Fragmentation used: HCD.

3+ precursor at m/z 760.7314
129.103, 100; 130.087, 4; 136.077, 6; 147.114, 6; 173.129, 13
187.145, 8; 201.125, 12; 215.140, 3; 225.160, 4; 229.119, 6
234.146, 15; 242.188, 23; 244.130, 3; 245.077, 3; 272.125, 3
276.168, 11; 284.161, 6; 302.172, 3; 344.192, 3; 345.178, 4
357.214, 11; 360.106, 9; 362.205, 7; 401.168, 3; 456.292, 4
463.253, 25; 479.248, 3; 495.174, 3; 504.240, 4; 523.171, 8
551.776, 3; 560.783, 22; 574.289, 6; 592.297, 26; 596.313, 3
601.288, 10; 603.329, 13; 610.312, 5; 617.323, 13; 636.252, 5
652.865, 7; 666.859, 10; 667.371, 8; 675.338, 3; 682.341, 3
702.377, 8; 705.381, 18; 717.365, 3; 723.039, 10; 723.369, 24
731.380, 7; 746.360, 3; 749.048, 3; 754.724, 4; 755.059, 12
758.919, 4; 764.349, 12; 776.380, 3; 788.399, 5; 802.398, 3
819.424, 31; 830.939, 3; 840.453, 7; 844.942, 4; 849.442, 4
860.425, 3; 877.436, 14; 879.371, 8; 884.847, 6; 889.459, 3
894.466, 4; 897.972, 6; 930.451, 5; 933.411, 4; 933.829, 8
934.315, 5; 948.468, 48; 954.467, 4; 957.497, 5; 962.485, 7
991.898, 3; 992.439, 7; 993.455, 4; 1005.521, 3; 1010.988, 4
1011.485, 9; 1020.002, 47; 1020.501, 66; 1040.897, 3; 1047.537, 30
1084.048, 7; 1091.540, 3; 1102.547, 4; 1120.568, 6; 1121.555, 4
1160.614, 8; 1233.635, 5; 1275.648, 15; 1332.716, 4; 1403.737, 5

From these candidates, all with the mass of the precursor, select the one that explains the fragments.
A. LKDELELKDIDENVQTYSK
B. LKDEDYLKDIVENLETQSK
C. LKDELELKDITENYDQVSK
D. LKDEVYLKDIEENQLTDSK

B (LKDEDYLKDIVENLETQSK). Matched b and y ions by option: 8 for A, 34 for B, 8 for C and 8 for D.

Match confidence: firm, 99%
Peak assignments:
- y1-H2O, 129.10
- y1-NH3, 130.09
- imm Y, 136.08
- y1, 147.11
- int. DI-CO, 201.13
- b2-NH3, 225.16
- int. DI, 229.12
- y2, 234.15
- b2, 242.19
- int. KD, 244.13
- int. DE, 245.08
- y3-H2O, 344.19
- y3-NH3, 345.18
- b3, 357.21
- int. DED, 360.11
- y3, 362.21
- y4, 463.25
- int. DEDY, 523.17
- b9-H2O^2+, 551.78
- b9^2+, 560.78
- y5-H2O, 574.29
- y5, 592.30
- b5, 601.29
- b10^2+, 617.32
- b11^2+, 666.86
- y12^2+, 702.38
- y6, 705.38
- y18^3+, 723.04
- y18^3+ iso1, 723.37
- b12^2+, 731.38
- prec-H2O^3+, 754.72
- prec-NH3^3+, 755.06
- y13^2+, 758.92
- b6, 764.35
- b13^2+, 788.40
- y7-NH3, 802.40
- y7, 819.42
- y14^2+, 840.45
- b14^2+, 844.94
- a7, 849.44
- b7, 877.44
- y15-NH3^2+, 889.46
- y15^2+, 897.97
- y8-H2O, 930.45
- y8, 948.47
- y16^2+, 962.49
- b8, 1005.52
- y17-H2O^2+, 1010.99
- y17-NH3^2+, 1011.49
- y17^2+, 1020.00
- y17^2+ iso1, 1020.50
- y9, 1047.54
- y18^2+, 1084.05
- b9-H2O, 1102.55
- b9, 1120.57
- y10, 1160.61
- b10, 1233.64
- y11, 1275.65
- b11, 1332.72
- y12, 1403.74